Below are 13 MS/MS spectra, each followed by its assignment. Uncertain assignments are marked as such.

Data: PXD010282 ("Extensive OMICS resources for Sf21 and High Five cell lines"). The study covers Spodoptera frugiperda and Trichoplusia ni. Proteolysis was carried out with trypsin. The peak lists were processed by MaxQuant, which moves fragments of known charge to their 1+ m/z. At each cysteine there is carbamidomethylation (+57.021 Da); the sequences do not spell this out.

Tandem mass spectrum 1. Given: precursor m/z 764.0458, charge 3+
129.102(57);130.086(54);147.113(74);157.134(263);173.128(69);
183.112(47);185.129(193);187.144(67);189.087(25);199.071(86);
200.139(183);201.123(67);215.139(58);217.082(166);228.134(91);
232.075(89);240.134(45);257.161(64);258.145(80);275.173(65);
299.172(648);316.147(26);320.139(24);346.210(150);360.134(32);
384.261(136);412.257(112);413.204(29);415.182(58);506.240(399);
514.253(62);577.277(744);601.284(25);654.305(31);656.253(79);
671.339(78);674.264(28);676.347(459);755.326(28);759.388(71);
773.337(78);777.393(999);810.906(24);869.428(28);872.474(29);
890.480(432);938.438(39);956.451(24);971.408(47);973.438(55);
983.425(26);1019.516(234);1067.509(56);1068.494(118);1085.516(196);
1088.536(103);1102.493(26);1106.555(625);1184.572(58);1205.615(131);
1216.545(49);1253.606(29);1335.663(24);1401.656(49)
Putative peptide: AININ(deam)GSPTSEVSELTVACAQK
Confidence in the match: 95%
Formula: C95H160N26O37S; Protein: Speckle targeted PIP5K1A-regulated poly(A) polymerase-like (LOC113496117, A0A7E5VRX5); Organism: Trichoplusia ni
Identified fragments:
m/z 777.39: y7
m/z 577.28: y5
m/z 299.17: b3
m/z 1106.56: y10
m/z 676.35: y6
m/z 890.48: y8
m/z 506.24: y4
m/z 157.13: a2
m/z 1019.52: y9
m/z 1085.52: b11
m/z 185.13: b2
m/z 200.14: internal IN-CO
m/z 217.08: internal SE
m/z 346.21: y3
m/z 384.26: a4
m/z 1205.62: y11
m/z 1068.49: b11-NH3
m/z 412.26: b4
m/z 1088.54: y10-H2O
m/z 228.13: internal IN
m/z 232.08: internal AC
m/z 199.07: internal SE-H2O
m/z 258.15: y2-NH3
m/z 671.34: b7
m/z 147.11: y1
m/z 759.39: y7-H2O
m/z 173.13: internal TV-CO
m/z 201.12: internal TV
m/z 187.14: internal LT-CO
m/z 275.17: y2
m/z 257.16: y2-H2O
m/z 514.25: internal PTSEV
m/z 1184.57: b12
m/z 215.14: internal LT
m/z 415.18: internal PTSE
m/z 129.10: y1-H2O
m/z 1067.51: b11-H2O
m/z 130.09: y1-NH3
m/z 183.11: internal TV-H2O
m/z 360.13: internal CAQ
m/z 654.31: b7-NH3
m/z 1253.61: b13-H2O
m/z 872.47: y8-H2O
m/z 869.43: b9
m/z 601.28: internal PTSEVS
m/z 189.09: internal TS

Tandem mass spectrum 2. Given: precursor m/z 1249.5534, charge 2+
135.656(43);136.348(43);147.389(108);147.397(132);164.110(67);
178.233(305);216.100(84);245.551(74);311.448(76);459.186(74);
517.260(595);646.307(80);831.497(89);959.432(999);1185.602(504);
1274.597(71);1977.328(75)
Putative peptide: TNNELNSNSSYSNLPESEPESGK selected as M+1
Confidence in the match: 60%
Identified fragments:
m/z 959.43: y9
m/z 517.26: y5
m/z 216.10: b2
m/z 646.31: y6
m/z 459.19: b4

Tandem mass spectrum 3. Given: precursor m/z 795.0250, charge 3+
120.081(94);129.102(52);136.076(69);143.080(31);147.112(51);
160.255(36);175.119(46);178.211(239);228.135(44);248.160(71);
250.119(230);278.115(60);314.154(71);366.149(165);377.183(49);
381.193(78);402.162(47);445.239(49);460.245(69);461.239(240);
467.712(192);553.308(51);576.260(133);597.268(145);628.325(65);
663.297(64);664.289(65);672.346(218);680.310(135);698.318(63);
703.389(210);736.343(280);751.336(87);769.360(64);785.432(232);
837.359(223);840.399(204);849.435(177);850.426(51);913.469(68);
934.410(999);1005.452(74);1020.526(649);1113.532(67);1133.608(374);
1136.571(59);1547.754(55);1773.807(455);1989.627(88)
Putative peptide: ISMFMPPWTDTAAPSSSN(deam)ANEK
Confidence in the match: 85%
Formula: C103H155N25O36S2; Protein: Uncharacterized protein LOC113506337 isoform X1 (LOC113506337, A0A7E5WXF5); Organism: Trichoplusia ni
Identified fragments:
m/z 934.41: y9
m/z 1773.81: y17
m/z 461.24: y4
m/z 837.36: y8
m/z 467.71: y9²⁺
m/z 366.15: internal SMF
m/z 597.27: internal PPWTD
m/z 576.26: y5
m/z 120.08: Imm-F
m/z 381.19: internal PPW
m/z 1005.45: y10
m/z 314.15: b3-H2O
m/z 663.30: y6
m/z 698.32: internal PPWTDT
m/z 129.10: y1-H2O
m/z 147.11: y1

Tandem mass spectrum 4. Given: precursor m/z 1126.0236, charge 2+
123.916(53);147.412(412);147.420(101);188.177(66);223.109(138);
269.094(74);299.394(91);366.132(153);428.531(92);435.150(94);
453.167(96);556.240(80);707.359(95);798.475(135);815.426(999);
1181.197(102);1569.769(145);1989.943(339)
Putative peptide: SYDSIDPTIDDNVPTQNDIK selected as M+1
Confidence in the match: 60%
Identified fragments:
m/z 815.43: y7
m/z 366.13: b3
m/z 1569.77: y14
m/z 223.11: a2
m/z 453.17: b4
m/z 435.15: b4-H2O
m/z 556.24: internal PTQND

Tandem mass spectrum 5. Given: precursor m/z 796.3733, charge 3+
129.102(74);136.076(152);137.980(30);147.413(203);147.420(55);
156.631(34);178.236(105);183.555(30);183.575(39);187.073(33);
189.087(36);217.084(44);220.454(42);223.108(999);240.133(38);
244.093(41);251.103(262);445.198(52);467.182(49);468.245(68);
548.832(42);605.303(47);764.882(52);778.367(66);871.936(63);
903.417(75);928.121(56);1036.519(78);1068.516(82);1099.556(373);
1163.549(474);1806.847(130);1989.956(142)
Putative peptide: SYTDIDVGNEKPSM(ox)LNHSFSK selected as M+2
Confidence in the match: 85%
Formula: C102H157N27O37S; Protein: Cytokine-like nuclear factor N-PAC (LOC113502935, A0A7E5WIG1); Organism: Trichoplusia ni
Identified fragments:
m/z 223.11: a2
m/z 1163.55: y10
m/z 1099.56: y10-CH4SO
m/z 251.10: b2
m/z 136.08: Imm-Y
m/z 903.42: y16²⁺
m/z 129.10: y1-H2O
m/z 468.25: y4
m/z 467.18: b4
m/z 605.30: y5
m/z 217.08: internal TD
m/z 244.09: internal NE
m/z 189.09: internal TD-CO

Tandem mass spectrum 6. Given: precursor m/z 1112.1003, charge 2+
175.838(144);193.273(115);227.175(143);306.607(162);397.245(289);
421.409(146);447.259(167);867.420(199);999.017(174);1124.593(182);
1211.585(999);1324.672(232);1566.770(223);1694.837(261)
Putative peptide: LLTSIQELISKEEYQSNVK selected as M+1
Confidence in the match: 90%
Formula: C98H164N24O34; Protein: Elongator complex protein 4 (LOC113508263, A0A7E5X1H9); Organism: Trichoplusia ni
Identified fragments:
m/z 1211.59: y10
m/z 397.25: b4-H2O
m/z 1694.84: y14
m/z 1324.67: y11
m/z 867.42: y7
m/z 447.26: y4
m/z 227.18: b2

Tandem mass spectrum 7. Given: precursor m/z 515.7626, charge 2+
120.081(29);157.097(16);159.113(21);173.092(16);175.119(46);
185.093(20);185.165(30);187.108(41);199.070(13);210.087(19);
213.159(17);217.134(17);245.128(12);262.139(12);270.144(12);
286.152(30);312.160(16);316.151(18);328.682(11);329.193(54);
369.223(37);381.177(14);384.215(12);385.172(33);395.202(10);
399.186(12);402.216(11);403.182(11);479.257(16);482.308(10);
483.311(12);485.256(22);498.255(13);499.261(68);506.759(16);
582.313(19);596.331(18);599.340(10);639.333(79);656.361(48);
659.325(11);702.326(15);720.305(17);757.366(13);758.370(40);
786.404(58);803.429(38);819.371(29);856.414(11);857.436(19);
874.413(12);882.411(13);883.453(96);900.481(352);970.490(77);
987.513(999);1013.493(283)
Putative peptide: (carb)-SPFGGGRPGR
Confidence in the match: 90%
Formula: C43H67N17O13
Identified fragments:
m/z 900.48: y9
m/z 883.45: y9-NH3
m/z 639.33: y7-NH3
m/z 786.40: y8-NH3
m/z 329.19: y3
m/z 656.36: y7
m/z 175.12: y1
m/z 803.43: y8
m/z 120.08: Imm-F
m/z 210.09: b2-H2O
m/z 582.31: y6-NH3
m/z 506.76: p-H2O²⁺
m/z 702.33: b7
m/z 328.68: y7²⁺
m/z 856.41: b9
m/z 402.22: y8²⁺
m/z 599.34: y6

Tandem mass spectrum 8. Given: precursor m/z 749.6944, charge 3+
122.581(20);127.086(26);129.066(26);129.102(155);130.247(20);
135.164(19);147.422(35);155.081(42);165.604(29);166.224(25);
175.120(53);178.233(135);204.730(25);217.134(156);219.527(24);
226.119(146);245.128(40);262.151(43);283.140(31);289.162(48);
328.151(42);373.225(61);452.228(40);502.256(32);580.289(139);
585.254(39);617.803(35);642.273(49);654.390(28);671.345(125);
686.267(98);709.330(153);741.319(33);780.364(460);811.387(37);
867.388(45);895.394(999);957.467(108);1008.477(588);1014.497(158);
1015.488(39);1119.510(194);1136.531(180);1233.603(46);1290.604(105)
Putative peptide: PFKPETEQGPQIDAEQYNR
Confidence in the match: 99%
Formula: C98H147N27O34; Protein: aldehyde dehydrogenase (NAD(+)) (LOC113503573, A0A7E5WMP6); Organism: Trichoplusia ni
Identified fragments:
m/z 895.39: y7
m/z 1008.48: y8
m/z 780.36: y6
m/z 1119.51: y9-NH3
m/z 1136.53: y9
m/z 1014.50: b9
m/z 217.13: a2
m/z 709.33: y5
m/z 226.12: internal PQ
m/z 580.29: y4
m/z 957.47: b8
m/z 1290.60: y11
m/z 373.23: b3
m/z 175.12: y1
m/z 642.27: internal PETEQG
m/z 289.16: y2
m/z 1233.60: y10
m/z 328.15: internal PET
m/z 155.08: internal GP
m/z 452.23: y3
m/z 245.13: b2
m/z 585.25: internal PETEQ
m/z 811.39: b7-H2O
m/z 283.14: internal QGP
m/z 127.09: internal GP-CO

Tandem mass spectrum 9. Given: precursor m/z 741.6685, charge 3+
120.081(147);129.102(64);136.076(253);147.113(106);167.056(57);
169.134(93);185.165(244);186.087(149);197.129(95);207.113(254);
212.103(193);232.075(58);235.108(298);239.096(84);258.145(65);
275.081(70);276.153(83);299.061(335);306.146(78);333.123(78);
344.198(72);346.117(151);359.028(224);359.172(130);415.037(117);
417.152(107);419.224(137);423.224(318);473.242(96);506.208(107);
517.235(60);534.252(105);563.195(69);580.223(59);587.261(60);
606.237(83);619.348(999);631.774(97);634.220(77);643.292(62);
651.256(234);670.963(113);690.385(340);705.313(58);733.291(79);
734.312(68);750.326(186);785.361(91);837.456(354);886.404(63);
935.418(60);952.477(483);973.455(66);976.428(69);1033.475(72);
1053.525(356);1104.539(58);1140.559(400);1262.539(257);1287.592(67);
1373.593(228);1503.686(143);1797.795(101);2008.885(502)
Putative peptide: YAACNAVGQM(ox)STDFAPVFEK selected as M+1
Confidence in the match: 99%
Formula: C97H144N24O32S2
Identified fragments:
m/z 619.35: y5
m/z 952.48: y8
m/z 1140.56: y10
m/z 1053.53: y9
m/z 837.46: y7
m/z 690.39: y6
m/z 423.22: y3
m/z 235.11: b2
m/z 207.11: a2
m/z 136.08: Imm-Y
m/z 651.26: b6
m/z 750.33: b7
m/z 346.12: internal ACN
m/z 186.09: internal NA
m/z 120.08: Imm-F
m/z 419.22: y7²⁺
m/z 147.11: y1
m/z 473.24: internal PVFE
m/z 197.13: internal PV
m/z 169.13: internal PV-CO
m/z 276.15: y2
m/z 733.29: b7-NH3
m/z 306.15: b3
m/z 333.12: internal GQM(ox)
m/z 344.20: internal PVF
m/z 275.08: internal CN
m/z 563.20: b5-NH3
m/z 1287.59: y11
m/z 258.15: y2-H2O
m/z 129.10: y1-H2O
m/z 935.42: b9
m/z 580.22: b5
m/z 232.08: internal AC

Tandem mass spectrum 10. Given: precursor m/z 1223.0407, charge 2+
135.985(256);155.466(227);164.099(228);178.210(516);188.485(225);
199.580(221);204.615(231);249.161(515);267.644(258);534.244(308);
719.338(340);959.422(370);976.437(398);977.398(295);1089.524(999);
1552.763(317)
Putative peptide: LYEEDDQSEFVLQEGQSDNAK selected as M+1
Confidence in the match: 60%
Identified fragments:
m/z 1089.52: y10
m/z 249.16: a2
m/z 976.44: y9
m/z 959.42: y9-NH3
m/z 719.34: y7
m/z 534.24: y5

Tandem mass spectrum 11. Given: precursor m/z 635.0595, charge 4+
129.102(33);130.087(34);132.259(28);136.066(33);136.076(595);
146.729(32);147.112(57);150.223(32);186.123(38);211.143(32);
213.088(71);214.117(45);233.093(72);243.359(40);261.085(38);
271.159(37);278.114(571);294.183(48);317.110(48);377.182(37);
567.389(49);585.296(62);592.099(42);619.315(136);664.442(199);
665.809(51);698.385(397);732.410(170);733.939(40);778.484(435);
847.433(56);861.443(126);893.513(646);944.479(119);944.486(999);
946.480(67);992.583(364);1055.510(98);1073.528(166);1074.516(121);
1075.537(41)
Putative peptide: SSNKPALYSTN(deam)SNVEPDISTFHK
Confidence in the match: 50%
Runners-up: SSNKPALYSTNSN(deam)VEPDISTFHK (prob. 40%)
Protein: Polymerase delta-interacting protein 3-like (LOC113506096, A0A7E5WV90); Organism: Trichoplusia ni
Identified fragments (best match):
m/z 944.49: y8
m/z 136.08: Imm-Y
m/z 698.39: b7
m/z 732.41: y6
m/z 1073.53: y9
m/z 619.32: y5
m/z 861.44: b8
m/z 1055.51: y9-H2O
m/z 213.09: internal PD
m/z 585.30: b6
m/z 147.11: y1
m/z 847.43: y7
m/z 317.11: internal N(deam)SN
m/z 214.12: internal NV
m/z 186.12: internal NV-CO
m/z 130.09: y1-NH3
m/z 129.10: y1-H2O

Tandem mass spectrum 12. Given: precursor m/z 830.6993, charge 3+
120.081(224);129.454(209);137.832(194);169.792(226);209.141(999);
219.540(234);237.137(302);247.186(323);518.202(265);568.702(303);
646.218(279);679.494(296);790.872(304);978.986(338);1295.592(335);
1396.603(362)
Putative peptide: HVEDNTM(ox)LHTTEVNDGFDWGR selected as M+1
Confidence in the match: 30%
Identified fragments:
m/z 209.14: a2
m/z 1396.60: y12
m/z 1295.59: b11
m/z 237.14: b2
m/z 120.08: Imm-F

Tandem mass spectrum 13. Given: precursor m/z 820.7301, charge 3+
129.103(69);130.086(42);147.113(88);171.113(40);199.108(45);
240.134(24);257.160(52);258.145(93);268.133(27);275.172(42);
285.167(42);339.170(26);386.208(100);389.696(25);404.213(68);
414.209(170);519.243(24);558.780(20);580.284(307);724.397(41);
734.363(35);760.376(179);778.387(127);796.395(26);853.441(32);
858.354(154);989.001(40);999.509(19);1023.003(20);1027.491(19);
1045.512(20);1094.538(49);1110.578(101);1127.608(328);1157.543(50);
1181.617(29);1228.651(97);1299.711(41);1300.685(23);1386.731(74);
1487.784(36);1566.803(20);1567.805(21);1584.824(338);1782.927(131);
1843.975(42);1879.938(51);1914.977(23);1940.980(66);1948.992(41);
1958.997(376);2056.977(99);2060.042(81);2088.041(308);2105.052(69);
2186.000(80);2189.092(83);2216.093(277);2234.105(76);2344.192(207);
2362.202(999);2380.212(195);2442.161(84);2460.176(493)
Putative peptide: GAREPS(ph)PTPTSATPLRLEDEQK
Confidence in the match: 98%
Formula: C100H167N30O40P; Protein: Ankyrin repeat domain-containing protein 17 isoform X1 (LOC113496677, A0A7E5VUF2); Organism: Trichoplusia ni
Identified fragments:
m/z 2460.18: p
m/z 1959.00: b19-H3PO4
m/z 1584.82: y14
m/z 1127.61: y9
m/z 2088.04: b20-H3PO4
m/z 580.28: b6-H3PO4
m/z 2216.09: b21-H3PO4
m/z 414.21: b4
m/z 858.35: b8-H2O
m/z 1782.93: y16
m/z 778.39: b8-H3PO4
m/z 1110.58: y9-NH3
m/z 386.21: y3-H2O
m/z 2056.98: b19
m/z 1228.65: y10
m/z 258.15: y2-NH3
m/z 147.11: y1
m/z 2186.00: b20
m/z 1386.73: y12
m/z 129.10: y1-H2O
m/z 404.21: y3
m/z 257.16: y2-H2O
m/z 1157.54: b21²⁺
m/z 199.11: internal PT
m/z 285.17: b3
m/z 130.09: y1-NH3
m/z 275.17: y2
m/z 1843.98: b18-H3PO4
m/z 1948.99: y18-H3PO4
m/z 724.40: internal PLRLED
m/z 171.11: internal PT-CO
m/z 1487.78: y13
m/z 339.17: b7-H3PO4²⁺
m/z 389.70: b8-H3PO4²⁺
m/z 519.24: y4
m/z 1567.81: y14-NH3
m/z 1566.80: y14-H2O